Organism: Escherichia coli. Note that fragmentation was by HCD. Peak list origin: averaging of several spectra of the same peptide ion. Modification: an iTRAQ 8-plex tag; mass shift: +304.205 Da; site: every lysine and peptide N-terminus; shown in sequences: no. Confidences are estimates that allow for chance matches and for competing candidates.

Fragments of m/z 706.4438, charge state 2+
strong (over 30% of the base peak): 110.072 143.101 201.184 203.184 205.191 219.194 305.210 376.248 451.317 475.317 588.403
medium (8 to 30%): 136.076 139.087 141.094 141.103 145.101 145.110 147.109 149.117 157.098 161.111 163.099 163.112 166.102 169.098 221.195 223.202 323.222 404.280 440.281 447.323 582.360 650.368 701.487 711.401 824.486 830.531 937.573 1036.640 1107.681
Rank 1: AVLIEMK (confidence 99%)
Modified residues: only the fixed ones
Elemental formula: C50[13C]14H114N14[15N]2O16S
Monoisotopic mass: 1410.8730 Da
Bond coverage: 6 of 6
Identified fragments: [(305.210, "whole tag"), (376.248, "b1"), (447.323, "a2"), (451.317, "y1"), (475.317, "b2"), (582.360, "y2"), (588.403, "b3"), (701.487, "b4"), (711.401, "y3"), (824.486, "y4"), (830.531, "b5"), (937.573, "y5"), (1036.640, "y6")]